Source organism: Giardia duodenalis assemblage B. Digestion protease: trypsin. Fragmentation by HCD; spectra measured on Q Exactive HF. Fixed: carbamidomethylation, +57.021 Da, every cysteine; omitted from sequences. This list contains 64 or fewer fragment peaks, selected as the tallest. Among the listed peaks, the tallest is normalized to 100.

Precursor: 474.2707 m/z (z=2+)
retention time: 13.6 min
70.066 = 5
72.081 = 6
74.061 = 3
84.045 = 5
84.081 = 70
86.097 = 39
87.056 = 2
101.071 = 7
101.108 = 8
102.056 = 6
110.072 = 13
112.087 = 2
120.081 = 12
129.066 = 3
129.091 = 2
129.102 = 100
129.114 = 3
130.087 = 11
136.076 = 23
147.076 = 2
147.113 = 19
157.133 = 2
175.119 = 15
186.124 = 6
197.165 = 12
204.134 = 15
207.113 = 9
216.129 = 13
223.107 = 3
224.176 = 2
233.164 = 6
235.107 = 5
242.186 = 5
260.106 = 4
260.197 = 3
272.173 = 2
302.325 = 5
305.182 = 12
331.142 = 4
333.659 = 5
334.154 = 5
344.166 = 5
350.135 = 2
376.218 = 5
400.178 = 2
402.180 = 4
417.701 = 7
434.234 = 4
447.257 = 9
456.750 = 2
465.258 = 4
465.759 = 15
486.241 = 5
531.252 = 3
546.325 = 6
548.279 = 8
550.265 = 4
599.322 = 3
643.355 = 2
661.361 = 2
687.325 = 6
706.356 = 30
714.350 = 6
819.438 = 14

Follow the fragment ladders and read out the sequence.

Precursor (2+) at m/z 474.2707: neutral mass 946.527 Da.

y series read C-terminus first; origin at water plus a proton (19.018):
y1 147.113: +128.095 = K
y2 204.134: +57.021 = G
y3 305.182: +101.048 = T
y4 376.218: +71.036 = A
y5 447.257: +71.039 = A
y6 546.325: +99.068 = V
y7 706.356: +160.031 = C(+57.02)
y8 819.438: +113.082 = L/I
Step from the last y ion to MH+: 128.10 = K

For the b series, read from the N-terminus and start from a proton (1.007):
b2 242.186: +241.179 = possibly K + L/I (order not shown)
b(n) 643.355: +401.169 = a stretch of undetermined residues
End of the b ladder to MH+ - H2O: 286.17 = a stretch of undetermined residues

It matches KICVAATGK, which is 946.527 Da by calculation. The masses do not tell L from I, so that choice is not read from the ladders.

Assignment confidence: 0.99
Ions assigned:
72.081	immonium V
74.061	immonium T
84.081	immonium K-NH3
86.097	immonium L/I
101.108	a1
129.102	y1-H2O
130.087	y1-NH3
147.113	y1
186.124	y2-H2O
204.134	y2
224.176	b2-H2O
242.186	b2
305.182	y3
331.142	int CVA
376.218	y4
402.180	int CVAA
447.257	y5
465.759	precursor-NH3++
546.325	y6
643.355	b6
706.356	y7
819.438	y8